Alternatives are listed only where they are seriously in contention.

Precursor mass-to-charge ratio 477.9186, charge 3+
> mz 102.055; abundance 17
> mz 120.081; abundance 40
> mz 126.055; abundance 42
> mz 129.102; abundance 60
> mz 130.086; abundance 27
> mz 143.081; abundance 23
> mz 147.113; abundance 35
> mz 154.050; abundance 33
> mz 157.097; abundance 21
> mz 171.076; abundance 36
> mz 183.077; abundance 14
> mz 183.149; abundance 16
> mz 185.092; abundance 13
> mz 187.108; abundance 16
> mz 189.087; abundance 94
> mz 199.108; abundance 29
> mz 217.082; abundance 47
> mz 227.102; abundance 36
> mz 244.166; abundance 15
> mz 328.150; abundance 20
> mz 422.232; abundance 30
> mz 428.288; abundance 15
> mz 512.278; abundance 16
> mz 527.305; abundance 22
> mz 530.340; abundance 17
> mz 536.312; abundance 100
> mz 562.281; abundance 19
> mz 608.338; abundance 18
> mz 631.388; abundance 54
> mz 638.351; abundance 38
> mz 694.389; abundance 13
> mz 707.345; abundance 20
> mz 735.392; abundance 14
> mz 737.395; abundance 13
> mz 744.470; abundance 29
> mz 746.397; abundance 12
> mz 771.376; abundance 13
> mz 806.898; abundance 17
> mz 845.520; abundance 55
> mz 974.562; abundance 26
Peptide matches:
1) SEGSPETLTNLRK - near certain
Elemental formula: C59H102N18O23
Calculated monoisotopic mass: 1430.7365 Da
Precursor mass error: -1.8 ppm
Backbone bonds with an ion: 8 of 12
From protein: Very-long-chain (3R)-3-hydroxyacyl-CoA dehydratase 3 (HACD3, Q9P035)
Residues: 135-147
Species: Homo sapiens
Observed mass: 1430.734 Da
Fragment assignments:
> mz 102.055; abundance 17; ann imm. E
> mz 120.081; abundance 40; ann n/a
> mz 126.055; abundance 42; ann n/a
> mz 129.102; abundance 60; ann y(1)-H2O
> mz 130.086; abundance 27; ann y(1)-NH3
> mz 143.081; abundance 23; ann n/a
> mz 147.113; abundance 35; ann y(1)
> mz 154.050; abundance 33; ann n/a
> mz 157.097; abundance 21; ann int. SP-CO
> mz 171.076; abundance 36; ann n/a
> mz 183.077; abundance 14; ann n/a
> mz 183.149; abundance 16; ann n/a
> mz 185.092; abundance 13; ann int. SP
> mz 187.108; abundance 16; ann n/a
> mz 189.087; abundance 94; ann a(2)
> mz 199.108; abundance 29; ann int. PE-CO
> mz 217.082; abundance 47; ann b(2)
> mz 227.102; abundance 36; ann int. PE
> mz 244.166; abundance 15; ann n/a
> mz 328.150; abundance 20; ann int. PET
> mz 422.232; abundance 30; ann n/a
> mz 428.288; abundance 15; ann n/a
> mz 512.278; abundance 16; ann n/a
> mz 527.305; abundance 22; ann y(9)-H2O++
> mz 530.340; abundance 17; ann y(4)
> mz 536.312; abundance 100; ann y(9)++
> mz 562.281; abundance 19; ann n/a
> mz 608.338; abundance 18; ann y(11)++
> mz 631.388; abundance 54; ann y(5)
> mz 638.351; abundance 38; ann n/a
> mz 694.389; abundance 13; ann n/a
> mz 707.345; abundance 20; ann n/a
> mz 735.392; abundance 14; ann n/a
> mz 737.395; abundance 13; ann n/a
> mz 744.470; abundance 29; ann y(6)
> mz 746.397; abundance 12; ann n/a
> mz 771.376; abundance 13; ann n/a
> mz 806.898; abundance 17; ann n/a
> mz 845.520; abundance 55; ann y(7)
> mz 974.562; abundance 26; ann y(8)

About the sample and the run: Species of origin: Homo sapiens. The sample: method: Q Exactive, LC-MS/MS. How were the ions fragmented? By HCD.